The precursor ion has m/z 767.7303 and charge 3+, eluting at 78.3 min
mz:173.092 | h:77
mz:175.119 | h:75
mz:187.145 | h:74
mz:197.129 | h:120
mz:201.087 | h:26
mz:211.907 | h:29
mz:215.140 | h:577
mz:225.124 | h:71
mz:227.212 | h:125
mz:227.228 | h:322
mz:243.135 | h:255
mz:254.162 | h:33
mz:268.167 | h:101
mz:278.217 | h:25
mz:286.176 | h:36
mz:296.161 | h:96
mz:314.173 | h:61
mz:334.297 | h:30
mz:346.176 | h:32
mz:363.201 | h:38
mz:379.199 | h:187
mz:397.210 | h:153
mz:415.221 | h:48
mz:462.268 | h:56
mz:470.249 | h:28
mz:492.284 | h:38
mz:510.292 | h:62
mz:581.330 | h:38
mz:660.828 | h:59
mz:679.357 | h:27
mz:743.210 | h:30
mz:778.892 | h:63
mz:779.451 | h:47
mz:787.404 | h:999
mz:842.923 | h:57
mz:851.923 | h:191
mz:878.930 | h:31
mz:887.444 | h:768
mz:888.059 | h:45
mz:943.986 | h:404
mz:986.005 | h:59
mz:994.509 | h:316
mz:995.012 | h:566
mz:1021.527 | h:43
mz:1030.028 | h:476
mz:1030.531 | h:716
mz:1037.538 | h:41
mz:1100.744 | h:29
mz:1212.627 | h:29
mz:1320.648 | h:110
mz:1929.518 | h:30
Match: ELATLAEPRPGEEEGFIVSTR (prob. 99%)
Mods: none | Molecular formula: C100H161N27O35 | Calculated mass: 2300.1648 Da | Precursor mass error: +1.8 ppm | Share of listed intensity explained: 83% | Precursor neutral mass: 2300.169 Da | Residues the ladder does not order: E1-L2, P8-R9, P10-E12, G15-I17, S19-T20
Peak identities: 173.092 [int. AT], 175.119 [y1], 201.087 [int. AE], 215.140 [a2], 225.124 [b2-H2O], 243.135 [b2], 254.162 [int. PR], 286.176 [a3], 296.161 [b3-H2O], 314.173 [b3], 346.176 [y3-NH3], 363.201 [y3], 397.210 [b4-H2O], 415.221 [b4], 462.268 [y4], 510.292 [b5-H2O], 581.330 [b6-H2O], 660.828 [y12++], 778.892 [y14-NH3++], 779.451 [y7], 787.404 [y14++], 842.923 [y15-H2O++], 851.923 [y15++], 878.930 [y16-NH3++], 887.444 [y16++], 943.986 [y17++], 986.005 [y18-NH3++], 994.509 [y18++], 995.012 [y18++ iso1], 1030.028 [y19++], 1030.531 [y19++ iso1], 1037.538 [y9], 1320.648 [y12]

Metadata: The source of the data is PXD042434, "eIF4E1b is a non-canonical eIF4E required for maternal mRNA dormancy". The sample is from Danio rerio. The protease here was trypsin. The method of fragmentation was HCD.